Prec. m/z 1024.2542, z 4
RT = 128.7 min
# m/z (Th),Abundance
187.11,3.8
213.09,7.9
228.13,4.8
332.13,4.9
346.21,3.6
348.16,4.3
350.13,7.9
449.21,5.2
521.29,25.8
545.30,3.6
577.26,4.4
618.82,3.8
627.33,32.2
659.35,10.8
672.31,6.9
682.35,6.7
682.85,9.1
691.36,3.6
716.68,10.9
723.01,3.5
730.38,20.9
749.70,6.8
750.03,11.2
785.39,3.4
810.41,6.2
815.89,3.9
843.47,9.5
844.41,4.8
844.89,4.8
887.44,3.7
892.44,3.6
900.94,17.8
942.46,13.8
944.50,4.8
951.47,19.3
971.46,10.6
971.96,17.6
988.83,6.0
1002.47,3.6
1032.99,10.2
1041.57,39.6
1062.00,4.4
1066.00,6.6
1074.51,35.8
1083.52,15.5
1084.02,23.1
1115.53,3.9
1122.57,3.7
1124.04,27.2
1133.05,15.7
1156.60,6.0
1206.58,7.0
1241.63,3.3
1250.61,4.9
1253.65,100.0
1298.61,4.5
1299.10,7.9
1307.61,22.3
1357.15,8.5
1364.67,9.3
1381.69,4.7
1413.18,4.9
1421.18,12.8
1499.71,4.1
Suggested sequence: NGYTHVITDRLNDMGLTYTVFSDVQPDPTLANAQAGAK, 0.99
Modifications: none
Formula: C178H277N49O60S
Theoretical neutral mass: 4092.9851 Da
Matched intensity: 80%
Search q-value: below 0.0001
Protein: Aldehyde-alcohol dehydrogenase (adhE, A0ABV1D561)
Protein positions: 501-538
Protein's organism: Enterocloster hominis
Observed mass: 4092.988 Da
Stretches of unproven order: N1-V6, T8-D13, S22-D23, P28-T29, A33-Q34, A35-K38
Assignments: {"213.09": "PD internal", "228.13": "LN internal", "332.13": "FSD-18 internal", "346.21": "y4", "350.13": "FSD internal", "449.21": "VFSD internal", "521.29": "y11^2", "545.30": "y6", "627.33": "y13^2", "659.35": "y7", "672.31": "b6", "682.35": "y14-18^2", "682.85": "y14-18^2 isotope", "691.36": "y14^2", "730.38": "y8", "785.39": "b7", "815.89": "b14^2", "843.47": "y9", "844.41": "b15^2", "900.94": "b16^2", "942.46": "b17-18^2", "951.47": "b17^2", "1032.99": "b18^2", "1041.57": "y11", "1074.51": "b19-18^2", "1083.52": "b19^2", "1084.02": "b19^2 isotope", "1124.04": "b20-18^2", "1133.05": "b20^2", "1156.60": "y12", "1206.58": "b21^2", "1253.65": "y13", "1298.61": "b23-18^2", "1299.10": "b23-17^2", "1307.61": "b23^2", "1357.15": "b24^2", "1364.67": "y14-17", "1421.18": "b25^2", "1499.71": "b13"}

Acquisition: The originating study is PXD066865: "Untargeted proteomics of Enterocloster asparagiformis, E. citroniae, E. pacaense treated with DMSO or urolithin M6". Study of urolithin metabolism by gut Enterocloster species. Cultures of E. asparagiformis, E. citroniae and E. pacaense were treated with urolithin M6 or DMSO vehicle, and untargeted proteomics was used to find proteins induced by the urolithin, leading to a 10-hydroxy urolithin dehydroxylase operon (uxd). Sample conditions: material: cell lysate; treatment: vehicle (DMSO); time: 4 h. The proteins were cleaved with trypsin. The mass spectrometer was Orbitrap Fusion.